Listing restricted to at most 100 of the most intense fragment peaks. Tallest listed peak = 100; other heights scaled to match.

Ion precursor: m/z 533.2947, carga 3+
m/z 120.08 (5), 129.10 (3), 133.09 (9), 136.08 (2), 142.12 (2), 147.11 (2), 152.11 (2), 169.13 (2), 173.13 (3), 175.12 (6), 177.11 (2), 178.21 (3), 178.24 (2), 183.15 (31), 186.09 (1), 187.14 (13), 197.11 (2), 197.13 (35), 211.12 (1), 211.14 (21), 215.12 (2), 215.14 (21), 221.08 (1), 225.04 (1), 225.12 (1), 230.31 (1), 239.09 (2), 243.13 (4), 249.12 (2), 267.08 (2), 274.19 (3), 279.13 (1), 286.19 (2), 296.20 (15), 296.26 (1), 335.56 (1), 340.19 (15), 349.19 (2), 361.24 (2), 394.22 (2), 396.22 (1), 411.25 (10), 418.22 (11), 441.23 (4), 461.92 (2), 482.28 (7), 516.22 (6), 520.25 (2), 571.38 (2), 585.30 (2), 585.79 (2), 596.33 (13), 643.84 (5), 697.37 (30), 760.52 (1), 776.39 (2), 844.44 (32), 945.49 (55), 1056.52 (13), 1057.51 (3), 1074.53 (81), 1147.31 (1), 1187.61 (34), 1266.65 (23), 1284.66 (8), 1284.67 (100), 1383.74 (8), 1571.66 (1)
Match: LTVPLETFTNAHVR
Confidence: 99%
Mods: none
Elemental formula: C72H116N20O21
Theoretical neutral mass: 1596.8624 Da
Precursor mass error: -0.1 ppm
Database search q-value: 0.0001
Neutral mass: 1596.862 Da
Annotation: 175.12: y1; 274.19: y2; 411.25: y3; 482.28: y4; 596.33: y5; 697.37: y6; 349.19: y6++; 844.44: y7; 945.49: y8; 1074.53: y9; 1284.67: y11; 1383.74: y12; 461.92: y12+++; 215.14: b2; 1187.61: b11; 394.22: y3-NH3; 340.19: y6-H2O++; 1056.52: y9-H2O; 1057.51: y9-NH3; 585.30: y10-H2O++; 585.79: y10-NH3++; 1266.65: y11-H2O; 197.13: b2-H2O; 296.20: b3-H2O; 187.14: a2; 183.15: int PL-CO; 186.09: int NA; 211.14: int PL; 225.12: int LE-H2O; 243.13: int LE; 249.12: int TF; 441.23: int PLET; 120.08: F immonium

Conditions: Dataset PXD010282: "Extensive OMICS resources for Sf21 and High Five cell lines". Species listed for the study: Spodoptera frugiperda and Trichoplusia ni. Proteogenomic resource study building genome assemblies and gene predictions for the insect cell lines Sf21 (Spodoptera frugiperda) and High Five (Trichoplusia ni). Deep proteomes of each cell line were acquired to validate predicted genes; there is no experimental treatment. Sample conditions: strain: High Five; material: cells; extract: tryptic peptides, high pH reversed-phase prefractionated; method: MaxQuant Andromeda peak list, HCD FTMS. Enzymatic digestion was performed using trypsin. The peak lists were processed by MaxQuant, which moves fragments of known charge to their 1+ m/z.